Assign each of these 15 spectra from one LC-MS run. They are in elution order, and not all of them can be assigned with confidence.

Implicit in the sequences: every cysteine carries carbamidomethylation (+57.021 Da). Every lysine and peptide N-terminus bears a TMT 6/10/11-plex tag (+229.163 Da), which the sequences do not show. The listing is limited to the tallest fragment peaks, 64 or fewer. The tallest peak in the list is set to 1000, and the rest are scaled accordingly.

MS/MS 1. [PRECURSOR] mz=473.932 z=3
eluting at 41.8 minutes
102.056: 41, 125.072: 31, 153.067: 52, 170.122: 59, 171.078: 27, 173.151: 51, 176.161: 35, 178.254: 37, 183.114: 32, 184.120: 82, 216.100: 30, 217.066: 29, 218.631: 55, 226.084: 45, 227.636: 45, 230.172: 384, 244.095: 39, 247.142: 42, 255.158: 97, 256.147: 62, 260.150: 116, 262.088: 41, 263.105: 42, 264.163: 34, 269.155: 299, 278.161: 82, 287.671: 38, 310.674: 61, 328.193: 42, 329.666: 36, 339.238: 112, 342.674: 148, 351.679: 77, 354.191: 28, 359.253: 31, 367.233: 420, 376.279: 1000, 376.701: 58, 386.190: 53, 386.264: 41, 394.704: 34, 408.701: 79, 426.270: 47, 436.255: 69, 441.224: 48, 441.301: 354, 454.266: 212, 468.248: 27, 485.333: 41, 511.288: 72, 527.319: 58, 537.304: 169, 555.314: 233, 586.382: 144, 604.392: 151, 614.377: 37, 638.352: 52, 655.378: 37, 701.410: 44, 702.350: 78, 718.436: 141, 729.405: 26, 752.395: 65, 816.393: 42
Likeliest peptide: HSTM[+15.9949]NEVK (secure)
Chemical formula: C54[13C]8H104N14[15N]2O19S
Backbone bonds with an ion: 6 of 7
Observed mass: 1418.774 Da
Termini: one end was not made by the enzyme
Order taken from the database: E6-V7
Peak assignments: [(102.056, "imm. E"), (184.120, "b1++"), (216.100, "int NE-CO"), (218.631, "b2-H2O++"), (226.084, "int NE-H2O"), (227.636, "b2++"), (230.172, "whole tag"), (244.095, "int NE"), (262.088, "int M[+15.9949]N"), (269.155, "b3-H2O++"), (278.161, "b3++"), (339.238, "a1"), (342.674, "b4-H2O++"), (351.679, "b4++"), (359.253, "y1-NH3"), (367.233, "b1"), (376.279, "y1"), (408.701, "b5++"), (426.270, "a2"), (436.255, "b2-H2O"), (454.266, "b2"), (527.319, "a3"), (537.304, "b3-H2O"), (555.314, "b3"), (586.382, "y3-H2O"), (604.392, "y3"), (638.352, "b4-CH4SO"), (701.410, "y4-NH3"), (702.350, "b4"), (718.436, "y4"), (752.395, "b5-CH4SO"), (816.393, "b5")]

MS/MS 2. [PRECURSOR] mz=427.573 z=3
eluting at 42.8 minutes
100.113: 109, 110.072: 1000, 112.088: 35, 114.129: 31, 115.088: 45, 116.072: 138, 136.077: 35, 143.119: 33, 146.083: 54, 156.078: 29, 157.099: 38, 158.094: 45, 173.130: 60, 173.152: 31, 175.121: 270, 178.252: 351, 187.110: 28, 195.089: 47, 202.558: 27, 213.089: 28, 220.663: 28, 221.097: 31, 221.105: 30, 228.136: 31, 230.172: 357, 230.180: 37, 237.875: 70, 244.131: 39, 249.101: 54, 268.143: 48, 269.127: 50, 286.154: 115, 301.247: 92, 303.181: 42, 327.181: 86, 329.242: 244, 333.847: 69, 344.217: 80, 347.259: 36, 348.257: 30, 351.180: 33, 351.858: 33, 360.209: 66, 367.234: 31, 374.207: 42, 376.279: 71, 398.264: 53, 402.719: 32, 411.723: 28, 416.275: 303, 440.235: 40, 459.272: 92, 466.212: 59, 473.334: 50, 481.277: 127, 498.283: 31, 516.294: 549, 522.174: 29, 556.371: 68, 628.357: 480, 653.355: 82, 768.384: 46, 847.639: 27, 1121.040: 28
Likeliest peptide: VSPDHGGVQR (secure)
Chemical formula: C51[13C]4H90N17[15N]O17
Backbone bonds with an ion: 9 of 9
Observed mass: 1279.697 Da
Termini: one end was not made by the enzyme
Order taken from the database: none
Peak assignments: [(110.072, "imm. H"), (112.088, "imm. R-NH3"), (157.099, "int GV"), (158.094, "y1-NH3"), (175.121, "y1"), (195.089, "int HG"), (213.089, "int PD"), (228.136, "int VQ"), (230.172, "whole tag"), (286.154, "y2-NH3"), (301.247, "a1"), (303.181, "y2"), (327.181, "y6++"), (329.242, "b1"), (351.180, "int HGGV"), (374.207, "b5-H2O++"), (398.264, "b2-H2O"), (402.719, "b6-H2O++"), (411.723, "b6++"), (416.275, "b2"), (440.235, "b7++"), (459.272, "y4"), (516.294, "y5"), (628.357, "b4"), (653.355, "y6"), (768.384, "y7")]

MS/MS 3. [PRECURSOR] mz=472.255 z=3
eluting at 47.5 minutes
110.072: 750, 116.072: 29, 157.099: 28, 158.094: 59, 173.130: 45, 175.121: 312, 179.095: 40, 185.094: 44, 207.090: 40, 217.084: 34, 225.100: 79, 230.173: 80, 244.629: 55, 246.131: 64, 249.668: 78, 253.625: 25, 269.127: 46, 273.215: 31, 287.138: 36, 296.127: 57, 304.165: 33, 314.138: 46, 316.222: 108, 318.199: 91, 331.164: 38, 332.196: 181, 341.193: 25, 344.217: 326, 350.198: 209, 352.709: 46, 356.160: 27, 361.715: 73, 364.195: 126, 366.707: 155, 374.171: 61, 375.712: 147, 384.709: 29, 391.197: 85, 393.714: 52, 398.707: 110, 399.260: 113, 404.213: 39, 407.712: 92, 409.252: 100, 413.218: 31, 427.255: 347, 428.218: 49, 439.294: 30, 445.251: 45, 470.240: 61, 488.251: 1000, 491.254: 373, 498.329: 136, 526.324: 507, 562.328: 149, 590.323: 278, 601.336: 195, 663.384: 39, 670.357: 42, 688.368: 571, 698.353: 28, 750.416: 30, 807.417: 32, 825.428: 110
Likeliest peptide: NM[+15.9949]VHSIPSER (secure)
Chemical formula: C56[13C]4H100N17[15N]O19S
Backbone bonds with an ion: 9 of 9
Observed mass: 1413.743 Da
Termini: one end was not made by the enzyme
Order taken from the database: none
Peak assignments: [(110.072, "imm. H"), (157.099, "int PS-CO"), (158.094, "y1-NH3"), (175.121, "y1"), (185.094, "int PS"), (207.090, "int HS-H2O"), (217.084, "int SE"), (225.100, "int HS"), (230.173, "whole tag"), (244.629, "y4++"), (287.138, "y2-NH3"), (296.127, "int PSE-H2O"), (304.165, "y2"), (314.138, "int PSE"), (316.222, "a1"), (344.217, "b1"), (364.195, "b4++"), (374.171, "y3-NH3"), (391.197, "y3"), (398.707, "b5-H2O++"), (404.213, "y7-H2O++"), (407.712, "b5++"), (413.218, "y7++"), (427.255, "b2-CH4SO"), (470.240, "y4-H2O"), (488.251, "y4"), (491.254, "b2"), (526.324, "b3-CH4SO"), (562.328, "a3"), (590.323, "b3"), (601.336, "y5"), (663.384, "b4-CH4SO"), (670.357, "y6-H2O"), (688.368, "y6"), (750.416, "b5-CH4SO"), (807.417, "y7-H2O"), (825.428, "y7")]

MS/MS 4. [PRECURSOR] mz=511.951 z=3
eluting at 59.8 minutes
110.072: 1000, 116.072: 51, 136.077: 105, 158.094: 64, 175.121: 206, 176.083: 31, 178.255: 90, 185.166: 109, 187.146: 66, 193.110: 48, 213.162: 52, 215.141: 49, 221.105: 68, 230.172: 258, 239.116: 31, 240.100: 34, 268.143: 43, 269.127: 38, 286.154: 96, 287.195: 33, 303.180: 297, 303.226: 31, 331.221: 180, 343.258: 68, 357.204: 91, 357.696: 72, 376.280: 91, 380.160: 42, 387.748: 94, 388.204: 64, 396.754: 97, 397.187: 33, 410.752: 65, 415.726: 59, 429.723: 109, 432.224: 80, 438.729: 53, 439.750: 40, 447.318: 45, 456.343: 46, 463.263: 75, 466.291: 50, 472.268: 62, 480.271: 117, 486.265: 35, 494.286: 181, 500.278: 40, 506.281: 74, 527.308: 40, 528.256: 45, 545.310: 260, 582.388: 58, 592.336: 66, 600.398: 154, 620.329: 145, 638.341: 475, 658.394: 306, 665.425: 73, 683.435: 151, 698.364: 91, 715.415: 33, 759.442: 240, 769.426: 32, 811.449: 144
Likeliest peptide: unidentified
Observed mass: 1532.831 Da

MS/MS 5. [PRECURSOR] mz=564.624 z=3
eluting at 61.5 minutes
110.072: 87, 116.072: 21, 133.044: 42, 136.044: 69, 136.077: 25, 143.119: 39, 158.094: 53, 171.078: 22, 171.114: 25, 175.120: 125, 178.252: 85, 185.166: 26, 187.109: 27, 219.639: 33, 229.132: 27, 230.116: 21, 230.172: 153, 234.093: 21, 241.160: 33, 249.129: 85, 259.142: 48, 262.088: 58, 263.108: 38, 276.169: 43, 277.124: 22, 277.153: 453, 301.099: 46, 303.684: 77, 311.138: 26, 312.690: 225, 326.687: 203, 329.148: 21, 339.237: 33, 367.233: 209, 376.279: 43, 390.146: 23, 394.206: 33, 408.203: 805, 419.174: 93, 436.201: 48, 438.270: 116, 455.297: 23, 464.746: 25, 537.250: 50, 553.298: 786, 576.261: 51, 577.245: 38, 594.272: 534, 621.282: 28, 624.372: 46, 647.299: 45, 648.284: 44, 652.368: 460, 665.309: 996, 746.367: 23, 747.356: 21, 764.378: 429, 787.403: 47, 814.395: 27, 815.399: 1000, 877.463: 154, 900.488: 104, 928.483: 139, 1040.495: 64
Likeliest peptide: HADVM[+31.9898]IVAGTCTR (probable)
Chemical formula: C66[13C]4H119N20[15N]O23S2
Backbone bonds with an ion: 12 of 12
Observed mass: 1690.850 Da
Order taken from the database: none
Peak assignments: [(110.072, "imm. H"), (133.044, "imm. C(cam)"), (143.119, "int VA-CO"), (158.094, "y1-NH3"), (171.114, "int VA"), (175.120, "y1"), (219.639, "b2++"), (230.116, "int AGT"), (230.172, "whole tag"), (234.093, "int TC-CO"), (249.129, "int M[+31.9898]I-CO"), (259.142, "y2-NH3"), (262.088, "int TC"), (263.108, "int VM[+31.9898]"), (276.169, "y2"), (277.124, "int M[+31.9898]I"), (277.153, "b3++"), (326.687, "b4++"), (339.237, "a1"), (367.233, "b1"), (390.146, "int AGTC"), (408.203, "b5++"), (419.174, "y3-NH3"), (436.201, "y3"), (438.270, "b2"), (464.746, "b6++"), (537.250, "y4"), (553.298, "b3"), (576.261, "y5-H2O"), (577.245, "y5-NH3"), (594.272, "y5"), (624.372, "a4"), (647.299, "y6-H2O"), (648.284, "y6-NH3"), (652.368, "b4"), (665.309, "y6"), (746.367, "y7-H2O"), (747.356, "y7-NH3"), (764.378, "y7"), (787.403, "a5"), (815.399, "b5"), (877.463, "y8"), (900.488, "a6"), (928.483, "b6"), (1040.495, "y9")]

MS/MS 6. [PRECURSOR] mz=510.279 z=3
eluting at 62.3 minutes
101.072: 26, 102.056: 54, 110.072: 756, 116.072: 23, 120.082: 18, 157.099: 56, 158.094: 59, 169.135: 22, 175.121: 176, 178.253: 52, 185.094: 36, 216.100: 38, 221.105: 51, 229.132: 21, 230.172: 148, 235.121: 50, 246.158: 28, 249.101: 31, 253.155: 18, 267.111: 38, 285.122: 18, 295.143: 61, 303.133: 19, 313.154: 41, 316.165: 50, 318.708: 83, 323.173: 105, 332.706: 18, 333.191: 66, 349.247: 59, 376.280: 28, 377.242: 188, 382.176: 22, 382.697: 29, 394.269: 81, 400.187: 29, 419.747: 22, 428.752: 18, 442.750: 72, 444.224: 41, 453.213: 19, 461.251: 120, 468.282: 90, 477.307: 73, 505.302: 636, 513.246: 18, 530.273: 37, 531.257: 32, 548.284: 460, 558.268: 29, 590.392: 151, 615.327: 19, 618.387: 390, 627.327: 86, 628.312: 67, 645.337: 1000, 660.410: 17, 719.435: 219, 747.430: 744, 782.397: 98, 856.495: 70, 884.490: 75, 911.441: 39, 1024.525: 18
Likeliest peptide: FQLEHPSQSAR (secure)
Chemical formula: C64[13C]4H106N19[15N]O20
Backbone bonds with an ion: 10 of 10
Observed mass: 1527.815 Da
Termini: one end was not made by the enzyme
Order taken from the database: none
Peak assignments: [(101.072, "imm. Q"), (102.056, "imm. E"), (110.072, "imm. H"), (120.082, "imm. F"), (157.099, "int PS-CO"), (158.094, "y1-NH3"), (175.121, "y1"), (185.094, "int PS"), (216.100, "int SQ"), (229.132, "y2-NH3"), (230.172, "whole tag"), (235.121, "int HP"), (246.158, "y2"), (249.101, "int EH-H2O"), (267.111, "int EH"), (285.122, "int SQS-H2O"), (295.143, "int PSQ-H2O"), (303.133, "int SQS"), (313.154, "int PSQ"), (316.165, "y3-NH3"), (323.173, "y6++"), (333.191, "y3"), (349.247, "a1"), (377.242, "b1"), (382.697, "y7-H2O++"), (400.187, "int PSQS"), (442.750, "b5++"), (444.224, "y4-NH3"), (461.251, "y4"), (477.307, "a2"), (505.302, "b2"), (530.273, "y5-H2O"), (531.257, "y5-NH3"), (548.284, "y5"), (590.392, "a3"), (618.387, "b3"), (627.327, "y6-H2O"), (628.312, "y6-NH3"), (645.337, "y6"), (719.435, "a4"), (747.430, "b4"), (782.397, "y7"), (856.495, "a5"), (884.490, "b5"), (911.441, "y8"), (1024.525, "y9")]

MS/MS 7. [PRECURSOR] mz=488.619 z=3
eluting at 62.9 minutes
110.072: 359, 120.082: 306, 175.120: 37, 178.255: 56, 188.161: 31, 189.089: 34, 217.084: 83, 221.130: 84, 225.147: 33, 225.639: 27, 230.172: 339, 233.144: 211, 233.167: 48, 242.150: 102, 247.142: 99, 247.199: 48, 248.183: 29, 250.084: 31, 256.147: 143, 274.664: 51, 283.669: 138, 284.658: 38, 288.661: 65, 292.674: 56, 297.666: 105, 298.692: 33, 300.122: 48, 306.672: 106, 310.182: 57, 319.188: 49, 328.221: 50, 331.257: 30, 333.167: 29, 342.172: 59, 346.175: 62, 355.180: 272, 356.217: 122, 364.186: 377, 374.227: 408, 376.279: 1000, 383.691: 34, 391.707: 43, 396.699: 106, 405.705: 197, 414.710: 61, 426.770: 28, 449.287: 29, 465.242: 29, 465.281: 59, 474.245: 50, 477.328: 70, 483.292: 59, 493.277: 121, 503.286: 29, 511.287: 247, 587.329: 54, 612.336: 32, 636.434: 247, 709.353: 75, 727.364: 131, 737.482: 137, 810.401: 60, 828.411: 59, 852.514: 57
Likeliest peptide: no confident match
Observed mass: 1462.835 Da

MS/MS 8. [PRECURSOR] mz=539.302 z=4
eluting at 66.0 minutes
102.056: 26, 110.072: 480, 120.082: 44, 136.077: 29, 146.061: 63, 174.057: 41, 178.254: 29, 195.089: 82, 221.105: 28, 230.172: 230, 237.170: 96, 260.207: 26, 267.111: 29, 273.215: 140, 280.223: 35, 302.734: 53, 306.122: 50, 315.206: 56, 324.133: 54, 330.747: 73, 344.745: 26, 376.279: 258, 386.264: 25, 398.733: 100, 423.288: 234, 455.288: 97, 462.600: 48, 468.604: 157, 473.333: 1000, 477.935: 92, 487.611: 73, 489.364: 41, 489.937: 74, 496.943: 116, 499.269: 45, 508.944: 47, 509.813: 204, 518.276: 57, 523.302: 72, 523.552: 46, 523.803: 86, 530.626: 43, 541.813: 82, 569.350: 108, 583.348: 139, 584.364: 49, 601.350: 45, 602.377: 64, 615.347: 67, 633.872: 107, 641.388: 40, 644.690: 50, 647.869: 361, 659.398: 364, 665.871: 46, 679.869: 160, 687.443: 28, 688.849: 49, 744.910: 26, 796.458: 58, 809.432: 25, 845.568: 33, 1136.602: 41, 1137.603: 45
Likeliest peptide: KTM[+15.9949]GW[+3.9949]FEHGEPK (probable)
Chemical formula: C89[13C]12H155N20[15N]3O26S
Backbone bonds with an ion: 8 of 11
Observed mass: 2153.179 Da
Order taken from the database: K1-T2, M3-W5
Peak assignments: [(102.056, "imm. E"), (110.072, "imm. H"), (120.082, "imm. F"), (195.089, "int HG"), (230.172, "whole tag"), (237.170, "y2++"), (267.111, "int EH"), (306.122, "int EHG-H2O"), (324.133, "int EHG"), (344.745, "b2++"), (376.279, "y1"), (398.733, "y5++"), (473.333, "y2"), (499.269, "b8+++"), (518.276, "b9+++"), (523.302, "prec-CH4SO++++"), (523.552, "prec-CH4SO++++ M+1"), (523.803, "prec-CH4SO++++ M+2"), (541.813, "b5++"), (584.364, "y3-H2O"), (602.377, "y3"), (615.347, "b6++"), (641.388, "y4-H2O"), (659.398, "y4"), (679.869, "b7++"), (796.458, "y5")]

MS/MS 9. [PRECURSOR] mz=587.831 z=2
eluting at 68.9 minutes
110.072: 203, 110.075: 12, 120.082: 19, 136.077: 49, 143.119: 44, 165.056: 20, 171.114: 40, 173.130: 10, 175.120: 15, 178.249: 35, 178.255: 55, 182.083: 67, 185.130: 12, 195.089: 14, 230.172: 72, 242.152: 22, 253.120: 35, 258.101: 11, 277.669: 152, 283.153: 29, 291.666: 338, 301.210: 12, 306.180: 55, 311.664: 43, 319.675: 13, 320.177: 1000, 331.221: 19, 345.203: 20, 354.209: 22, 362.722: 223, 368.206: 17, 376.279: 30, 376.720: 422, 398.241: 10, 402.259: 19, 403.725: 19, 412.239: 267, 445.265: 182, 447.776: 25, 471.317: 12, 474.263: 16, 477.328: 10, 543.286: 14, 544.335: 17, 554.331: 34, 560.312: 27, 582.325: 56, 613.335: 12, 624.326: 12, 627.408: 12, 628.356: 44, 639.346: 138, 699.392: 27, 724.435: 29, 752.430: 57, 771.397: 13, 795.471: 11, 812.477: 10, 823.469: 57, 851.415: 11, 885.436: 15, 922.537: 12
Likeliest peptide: TNHGLAVAY (secure)
Chemical formula: C50[13C]4H84N13[15N]O15
Backbone bonds with an ion: 8 of 8
Observed mass: 1173.647 Da
Termini: one end was not made by the enzyme
Order taken from the database: none
Peak assignments: [(110.072, "imm. H"), (136.077, "imm. Y"), (143.119, "int GL-CO"), (171.114, "int GL"), (182.083, "y1"), (185.130, "int LA"), (195.089, "int HG"), (230.172, "whole tag"), (242.152, "int GLA"), (253.120, "y2"), (311.664, "b4-NH3++"), (320.177, "b4++"), (331.221, "b1"), (368.206, "b5-NH3++"), (376.720, "b5++"), (403.725, "b6-NH3++"), (412.239, "b6++"), (445.265, "b2"), (554.331, "a3"), (582.325, "b3"), (639.346, "b4"), (724.435, "a5"), (752.430, "b5"), (795.471, "a6"), (823.469, "b6"), (922.537, "b7")]

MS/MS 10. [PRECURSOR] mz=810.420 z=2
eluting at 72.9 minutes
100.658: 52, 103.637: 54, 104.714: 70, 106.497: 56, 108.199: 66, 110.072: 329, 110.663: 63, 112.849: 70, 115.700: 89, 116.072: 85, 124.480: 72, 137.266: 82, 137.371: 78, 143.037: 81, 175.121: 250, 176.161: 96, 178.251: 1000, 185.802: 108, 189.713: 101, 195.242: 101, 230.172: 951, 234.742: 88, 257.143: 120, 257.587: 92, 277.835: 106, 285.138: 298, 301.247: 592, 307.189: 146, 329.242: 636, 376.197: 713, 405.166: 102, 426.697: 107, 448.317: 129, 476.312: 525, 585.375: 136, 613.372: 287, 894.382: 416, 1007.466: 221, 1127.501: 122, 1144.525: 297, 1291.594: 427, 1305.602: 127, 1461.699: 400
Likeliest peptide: VFHLGSCVDNSR (secure)
Chemical formula: C66[13C]4H111N20[15N]O21S
Backbone bonds with an ion: 6 of 11
Observed mass: 1618.825 Da
Termini: one end was not made by the enzyme
Order taken from the database: G5-D9, N10-S11
Peak assignments: [(110.072, "imm. H"), (175.121, "y1"), (230.172, "whole tag"), (257.143, "int FH-CO"), (285.138, "int FH"), (301.247, "a1"), (329.242, "b1"), (376.197, "y3"), (448.317, "a2"), (476.312, "b2"), (585.375, "a3"), (613.372, "b3"), (894.382, "y8"), (1007.466, "y9"), (1127.501, "y10-NH3"), (1144.525, "y10"), (1291.594, "y11")]

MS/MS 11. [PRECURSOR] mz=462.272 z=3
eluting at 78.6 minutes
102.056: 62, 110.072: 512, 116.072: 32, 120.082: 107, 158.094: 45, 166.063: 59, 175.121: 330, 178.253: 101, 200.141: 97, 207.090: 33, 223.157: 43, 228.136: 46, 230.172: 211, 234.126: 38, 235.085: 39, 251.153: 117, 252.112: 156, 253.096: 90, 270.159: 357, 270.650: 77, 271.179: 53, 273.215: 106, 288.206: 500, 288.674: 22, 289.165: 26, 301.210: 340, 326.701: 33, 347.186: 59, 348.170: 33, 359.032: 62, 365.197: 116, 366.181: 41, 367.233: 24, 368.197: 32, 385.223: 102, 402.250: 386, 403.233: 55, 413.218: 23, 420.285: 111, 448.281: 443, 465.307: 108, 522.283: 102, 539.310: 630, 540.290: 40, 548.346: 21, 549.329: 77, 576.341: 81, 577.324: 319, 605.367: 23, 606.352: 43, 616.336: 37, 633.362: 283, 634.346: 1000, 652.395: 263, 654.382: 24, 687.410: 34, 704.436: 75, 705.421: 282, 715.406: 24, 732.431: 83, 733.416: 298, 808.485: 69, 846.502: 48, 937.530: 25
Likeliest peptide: AFQ[+0.9840]GVIHNIR (secure)
Chemical formula: C60[13C]4H102N17[15N]O16
Backbone bonds with an ion: 9 of 9
Observed mass: 1383.794 Da
Order taken from the database: none
Peak assignments: [(110.072, "imm. H"), (120.082, "imm. F"), (158.094, "y1-NH3"), (175.121, "y1"), (200.141, "int NI-CO"), (223.157, "int IH-CO"), (228.136, "int NI"), (230.172, "whole tag"), (251.153, "int IH"), (252.112, "int HN"), (270.159, "y4++"), (271.179, "y2-NH3"), (273.215, "a1"), (288.206, "y2"), (301.210, "b1"), (326.701, "y5++"), (365.197, "int IHN"), (385.223, "y3-NH3"), (402.250, "y3"), (420.285, "a2"), (448.281, "b2"), (522.283, "y4-NH3"), (539.310, "y4"), (549.329, "a3"), (577.324, "b3"), (606.352, "a4"), (616.336, "b4-H2O"), (634.346, "b4"), (652.395, "y5"), (705.421, "a5"), (715.406, "b5-H2O"), (733.416, "b5"), (808.485, "y7"), (846.502, "b6"), (937.530, "y8")]

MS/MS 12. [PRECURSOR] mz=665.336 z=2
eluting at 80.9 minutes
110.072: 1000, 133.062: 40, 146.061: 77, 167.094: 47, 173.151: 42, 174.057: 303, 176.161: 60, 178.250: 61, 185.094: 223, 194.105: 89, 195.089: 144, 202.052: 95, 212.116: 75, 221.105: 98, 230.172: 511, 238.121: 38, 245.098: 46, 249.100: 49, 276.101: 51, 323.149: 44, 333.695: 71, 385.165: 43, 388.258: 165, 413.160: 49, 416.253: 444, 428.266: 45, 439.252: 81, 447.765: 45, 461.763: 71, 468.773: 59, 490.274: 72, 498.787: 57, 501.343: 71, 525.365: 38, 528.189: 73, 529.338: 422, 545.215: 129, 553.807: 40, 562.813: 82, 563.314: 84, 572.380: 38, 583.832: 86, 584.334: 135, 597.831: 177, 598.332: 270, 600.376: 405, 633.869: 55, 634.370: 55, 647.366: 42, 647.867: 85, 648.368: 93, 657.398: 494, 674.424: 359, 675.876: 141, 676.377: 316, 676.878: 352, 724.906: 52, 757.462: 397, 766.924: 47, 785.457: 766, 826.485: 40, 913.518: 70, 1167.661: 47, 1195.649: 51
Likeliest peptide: WLAGQHGW[+31.9898]N (probable)
Chemical formula: C58[13C]4H85N16[15N]O16
Backbone bonds with an ion: 8 of 8
Observed mass: 1328.657 Da
Order taken from the database: none
Peak assignments: [(110.072, "imm. H"), (133.062, "y1"), (167.094, "int HG-CO"), (195.089, "int HG"), (230.172, "whole tag"), (276.101, "int GW[+31.9898]"), (323.149, "int GQH"), (388.258, "a1"), (413.160, "int HGW[+31.9898]"), (416.253, "b1"), (461.763, "b6++"), (490.274, "b7++"), (501.343, "a2"), (528.189, "y4-NH3"), (529.338, "b2"), (545.215, "y4"), (572.380, "a3"), (600.376, "b3"), (657.398, "b4"), (757.462, "a5"), (785.457, "b5")]

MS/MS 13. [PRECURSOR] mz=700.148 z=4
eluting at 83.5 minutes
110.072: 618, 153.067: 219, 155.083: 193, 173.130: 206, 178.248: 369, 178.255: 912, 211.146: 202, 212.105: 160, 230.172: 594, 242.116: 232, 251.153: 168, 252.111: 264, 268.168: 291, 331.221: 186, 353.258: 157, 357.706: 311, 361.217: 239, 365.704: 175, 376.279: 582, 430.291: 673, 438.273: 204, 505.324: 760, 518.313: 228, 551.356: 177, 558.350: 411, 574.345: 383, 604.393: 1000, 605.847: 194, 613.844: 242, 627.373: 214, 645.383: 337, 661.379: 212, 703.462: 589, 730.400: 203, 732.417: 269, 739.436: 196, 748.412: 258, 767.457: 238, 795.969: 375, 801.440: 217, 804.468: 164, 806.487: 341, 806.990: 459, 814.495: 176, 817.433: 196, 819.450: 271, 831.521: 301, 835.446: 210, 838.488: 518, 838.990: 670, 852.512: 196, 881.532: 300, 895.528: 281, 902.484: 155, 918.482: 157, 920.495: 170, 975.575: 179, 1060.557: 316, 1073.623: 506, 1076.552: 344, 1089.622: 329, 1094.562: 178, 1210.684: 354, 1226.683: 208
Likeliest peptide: none found
Observed mass: 2796.563 Da

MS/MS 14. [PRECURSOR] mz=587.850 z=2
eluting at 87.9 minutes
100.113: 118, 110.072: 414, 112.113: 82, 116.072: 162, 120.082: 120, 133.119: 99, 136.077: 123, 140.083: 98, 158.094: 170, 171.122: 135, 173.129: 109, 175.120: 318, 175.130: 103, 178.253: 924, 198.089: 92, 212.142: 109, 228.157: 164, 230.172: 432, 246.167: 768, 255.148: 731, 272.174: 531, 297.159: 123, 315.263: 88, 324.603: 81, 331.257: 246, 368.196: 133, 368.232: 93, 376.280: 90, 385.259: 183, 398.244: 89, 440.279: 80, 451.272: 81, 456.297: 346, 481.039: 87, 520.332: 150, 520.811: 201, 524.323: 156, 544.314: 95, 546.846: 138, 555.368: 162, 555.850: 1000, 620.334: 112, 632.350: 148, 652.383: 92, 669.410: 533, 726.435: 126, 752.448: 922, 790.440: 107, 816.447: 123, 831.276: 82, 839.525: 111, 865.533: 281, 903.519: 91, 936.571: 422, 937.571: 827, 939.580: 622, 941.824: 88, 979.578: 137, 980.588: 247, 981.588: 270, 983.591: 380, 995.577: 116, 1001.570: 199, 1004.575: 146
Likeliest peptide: LM[+31.9898]NVALPR (probable)
Chemical formula: C48[13C]4H92N13[15N]O14S
Backbone bonds with an ion: 6 of 7
Observed mass: 1173.685 Da
Order taken from the database: L1-M2
Peak assignments: [(158.094, "y1-NH3"), (175.120, "y1"), (230.172, "whole tag"), (255.148, "y2-NH3"), (272.174, "y2"), (315.263, "a1"), (368.232, "y3-NH3"), (385.259, "y3"), (398.244, "int NVAL"), (456.297, "y4"), (555.368, "y5"), (620.334, "b3"), (652.383, "y6-NH3"), (669.410, "y6"), (790.440, "b5"), (903.519, "b6")]

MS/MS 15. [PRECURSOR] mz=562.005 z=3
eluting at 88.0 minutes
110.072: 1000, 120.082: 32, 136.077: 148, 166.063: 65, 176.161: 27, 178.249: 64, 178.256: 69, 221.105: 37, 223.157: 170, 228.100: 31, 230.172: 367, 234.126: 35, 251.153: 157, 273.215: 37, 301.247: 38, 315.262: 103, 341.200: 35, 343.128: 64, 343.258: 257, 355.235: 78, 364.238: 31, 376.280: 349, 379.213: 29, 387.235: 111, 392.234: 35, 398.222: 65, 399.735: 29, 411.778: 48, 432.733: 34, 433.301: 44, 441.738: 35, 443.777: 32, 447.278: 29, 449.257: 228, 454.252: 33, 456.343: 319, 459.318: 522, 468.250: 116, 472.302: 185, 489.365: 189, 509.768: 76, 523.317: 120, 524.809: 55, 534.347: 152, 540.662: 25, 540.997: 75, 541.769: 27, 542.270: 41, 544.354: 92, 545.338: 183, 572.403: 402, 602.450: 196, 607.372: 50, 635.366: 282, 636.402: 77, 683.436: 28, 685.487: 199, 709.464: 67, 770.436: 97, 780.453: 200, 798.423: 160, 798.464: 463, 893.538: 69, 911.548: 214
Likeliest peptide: ILP[+15.9949]NDIHIM[+15.9949]K (favoured)
Observed mass: 1682.993 Da
Peak assignments: [(110.072, "imm. H"), (230.172, "whole tag"), (315.262, "a1"), (343.128, "int P[+15.9949]ND"), (343.258, "b1"), (355.235, "y4-CH4SO++"), (364.238, "int IHI"), (376.280, "y1"), (387.235, "y4++"), (411.778, "y5-CH4SO++"), (443.777, "y5++"), (456.343, "b2"), (459.318, "y2-CH4SO"), (523.317, "y2"), (524.809, "b7++"), (572.403, "y3-CH4SO"), (636.402, "y3"), (683.436, "b4"), (709.464, "y4-CH4SO"), (780.453, "b5-H2O"), (798.464, "b5"), (893.538, "b6-H2O"), (911.548, "b6")]

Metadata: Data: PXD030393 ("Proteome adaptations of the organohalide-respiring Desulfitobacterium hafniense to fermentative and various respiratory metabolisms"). Biological source: Desulfitobacterium hafniense DCB-2. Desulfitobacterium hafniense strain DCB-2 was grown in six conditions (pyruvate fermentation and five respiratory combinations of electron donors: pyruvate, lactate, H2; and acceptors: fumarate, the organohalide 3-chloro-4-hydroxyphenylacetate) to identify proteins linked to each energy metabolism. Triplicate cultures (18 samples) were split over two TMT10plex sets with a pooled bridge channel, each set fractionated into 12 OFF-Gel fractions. Conditions of this sample: strain: DCB-2; material: cells; extract: OFF-Gel peptide fraction; fraction: 09. Cleavage enzyme: trypsin. Data were collected with HCD fragmentation on Orbitrap Fusion Lumos.